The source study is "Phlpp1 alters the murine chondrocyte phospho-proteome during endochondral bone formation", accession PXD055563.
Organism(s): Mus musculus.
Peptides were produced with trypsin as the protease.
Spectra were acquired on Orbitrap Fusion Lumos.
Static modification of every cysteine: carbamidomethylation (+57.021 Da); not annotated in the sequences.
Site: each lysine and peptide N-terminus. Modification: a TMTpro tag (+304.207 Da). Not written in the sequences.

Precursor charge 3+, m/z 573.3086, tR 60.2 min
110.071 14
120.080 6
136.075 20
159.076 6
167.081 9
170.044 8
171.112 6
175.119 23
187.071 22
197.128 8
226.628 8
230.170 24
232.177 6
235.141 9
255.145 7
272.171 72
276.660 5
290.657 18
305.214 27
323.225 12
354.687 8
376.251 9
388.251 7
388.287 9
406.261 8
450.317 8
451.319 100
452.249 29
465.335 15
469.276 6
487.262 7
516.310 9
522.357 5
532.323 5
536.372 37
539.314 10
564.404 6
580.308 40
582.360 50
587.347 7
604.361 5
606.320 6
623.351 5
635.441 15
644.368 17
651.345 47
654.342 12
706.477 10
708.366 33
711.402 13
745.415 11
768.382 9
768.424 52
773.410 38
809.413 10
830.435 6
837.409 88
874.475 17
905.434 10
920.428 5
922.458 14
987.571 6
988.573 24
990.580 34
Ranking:
1) M(+15.99)QAGEIGEMK - 0.99
Molecular formula: C60[13C]14H126N14[15N]4O23S2
Monoisotopic mass: 1716.9036 Da
Precursor error: +0.2 ppm
Matched intensity: 48%
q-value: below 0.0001
Source protein: Y-box-binding protein 3 (Ybx3, Q9JKB3)
Taxon: Mus musculus
Measured neutral mass: 1716.904 Da
Residues whose order the peaks leave open: none
Peak labels: 451.319 y1 | 582.360 y2 | 711.402 y3 | 768.424 y4 | 452.249 b1 | 580.308 b2 | 651.345 b3 | 708.366 b4 | 837.409 b5 | 516.310 b2-CH4SO | 587.347 b3-CH4SO | 644.368 b4-CH4SO | 773.410 b5-CH4SO | 623.351 a3 | 809.413 a5 | 305.214 tag ion